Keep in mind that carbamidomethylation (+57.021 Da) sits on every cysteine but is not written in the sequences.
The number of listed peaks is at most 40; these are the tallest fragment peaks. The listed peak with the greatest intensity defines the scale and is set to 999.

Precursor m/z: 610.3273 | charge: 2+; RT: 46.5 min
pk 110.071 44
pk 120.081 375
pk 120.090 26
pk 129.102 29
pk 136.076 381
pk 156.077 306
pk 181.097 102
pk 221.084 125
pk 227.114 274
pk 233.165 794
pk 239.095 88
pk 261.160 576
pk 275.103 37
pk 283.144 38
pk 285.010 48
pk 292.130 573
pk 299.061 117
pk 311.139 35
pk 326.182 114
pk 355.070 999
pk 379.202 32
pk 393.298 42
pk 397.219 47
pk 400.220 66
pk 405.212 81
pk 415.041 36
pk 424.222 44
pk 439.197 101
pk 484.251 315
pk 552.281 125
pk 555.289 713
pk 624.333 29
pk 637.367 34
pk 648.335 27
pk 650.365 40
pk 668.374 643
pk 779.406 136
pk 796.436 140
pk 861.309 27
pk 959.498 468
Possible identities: {"LFYQIASAVAH": "confident"}
Modifications: none
Formula: C58H86N14O15
Bonds covered: 9 of 10
Stretches of unproven order: L1-F2
Fragment matches: 233.165 a2; 555.289 y6; 668.374 y7; 261.160 b2; 292.130 int. YQ; 959.498 y9; 136.076 immonium Y; 120.081 immonium F; 484.251 y5; 156.077 y1; 227.114 y2; 796.436 y8; 779.406 y8-NH3; 552.281 b4; 326.182 y3; 439.197 int. FYQ; 405.212 int. YQI; 400.220 int. QIAS; 397.219 y4; 424.222 b3; 110.071 immonium H; 650.365 y7-H2O; 283.144 int. FY-CO; 311.139 int. FY; 648.335 b5-NH3

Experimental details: Species: Homo sapiens. Peptide fragmentation: HCD.